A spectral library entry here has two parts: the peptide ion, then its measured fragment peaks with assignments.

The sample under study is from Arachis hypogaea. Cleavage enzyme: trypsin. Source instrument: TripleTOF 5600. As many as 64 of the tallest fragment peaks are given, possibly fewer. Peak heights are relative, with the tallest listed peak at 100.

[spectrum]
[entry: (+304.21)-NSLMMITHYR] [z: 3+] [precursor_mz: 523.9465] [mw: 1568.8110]
104.050   16 = immonium M
110.071   53 = immonium H
136.074   19 = immonium Y
138.034   12
141.090   11
143.100   15
145.102   24
147.109   17
153.107   23
158.093   11 = y1-NH3+
175.116   40 = y1+
183.149   12
187.090   11
195.086   16
201.181   48
203.181   23
219.193   21
239.108   21
239.121   11
273.134   10 = internal HY-CO
301.129   10 = internal HY
305.205   14
308.198   10
321.158   12 = y2-NH3+
323.226   15
362.231   13
376.254   11
388.239   12
388.257   11
406.267   13
412.220   10
419.256   86 = b1+
451.307   14
451.333   16
458.210   18 = y3-NH3+
458.228   11
475.255   10
476.246   10
478.291   32 = a2+
488.272   44 = b2-H2O+
488.296   10
506.286   100 = b2+
516.249   10
516.300   11
534.320   24
559.273   12 = y4-NH3+
576.279   33 = y4+
576.301   30
576.318   11
591.368   18 = a3+
591.395   10
601.365   15 = b3-H2O+
605.386   10
619.373   60 = b3+
633.392   24
689.369   34 = y5+
726.398   10
750.411   29 = b4+
820.395   14
820.440   34
823.408   11
823.435   15
951.449   15 = y7+
952.479   10
Est. probability: 99%

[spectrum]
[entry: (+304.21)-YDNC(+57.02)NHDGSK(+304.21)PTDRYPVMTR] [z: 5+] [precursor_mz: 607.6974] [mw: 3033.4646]
110.070   100 = immonium H
112.086   15 = immonium R-NH3
133.040   17
136.073   57 = immonium Y
139.085   20
141.090   14
141.102   12
143.098   26
147.109   26
149.114   18
153.105   27
157.096   21
158.091   20 = y1-NH3+
159.102   17
161.109   23
163.111   16
169.131   12 = internal PV-CO
175.118   51 = y1+
190.061   17
197.127   20 = internal PV
201.181   74
203.182   30
205.188   37
207.090   14
219.194   27
221.193   12
233.091   12
235.084   12
253.095   15
259.143   14 = y2-NH3+
304.224   13
305.205   29
323.221   16
390.184   13 = y3-NH3+
407.205   25 = y3+
451.316   15
453.215   15
468.262   17
468.285   44
583.299   84 = b2+
583.337   15
585.310   13 = y5-H2O+
603.326   54 = y5+
603.348   32
604.676   22
604.991   18
618.310   27 = y10++
697.360   24
698.343   15
748.365   12
766.376   25
766.396   33 = y6+
812.413   13
857.389   15 = b4+
905.481   20 = y7-NH3+
922.497   31 = y7+
922.505   12
1208.767   13
1213.790   30
1507.768   17
1813.993   17
1926.983   33 = y14+
2063.088   13
3035.456   34
Est. probability: 99%

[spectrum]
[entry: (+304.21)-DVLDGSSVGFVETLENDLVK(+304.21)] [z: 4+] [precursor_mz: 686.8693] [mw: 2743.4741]
141.098   6
143.099   13
145.103   9
147.107   9
157.058   6
159.108   6
177.099   7
187.140   10
196.070   6
201.120   8
201.179   32
203.181   10
205.096   10 = internal GF
205.186   7
213.087   8
215.136   9 = internal TL
219.147   8
219.191   25
221.193   6
229.114   18
230.074   6 = internal ND
259.092   13
304.161   8 = internal VGF
305.213   7 = tag ion
312.158   13
326.171   6
341.111   8
359.123   9
383.164   6
420.237   93 = b1+
420.252   21
451.316   100 = y1+
491.296   7
491.318   10 = a2+
519.304   76 = b2+
550.386   61 = y2+
632.368   7
632.394   30 = b3+
632.424   8
663.477   11 = y3+
747.407   17 = b4+
747.435   18
747.454   7
778.484   7 = y4+
804.419   10
804.442   12 = b5+
804.469   9
873.470   12 = b6-H2O+
891.467   6 = b6+
891.485   6
891.515   8
942.495   8
943.482   6
950.504   7 = a7+
960.469   10
960.510   28
961.493   10
978.502   10 = b7+
978.525   6
978.544   6
1021.574   7 = y6+
1059.573   9 = b8-H2O+
1134.586   13 = b9+
1134.626   7
Est. probability: 99%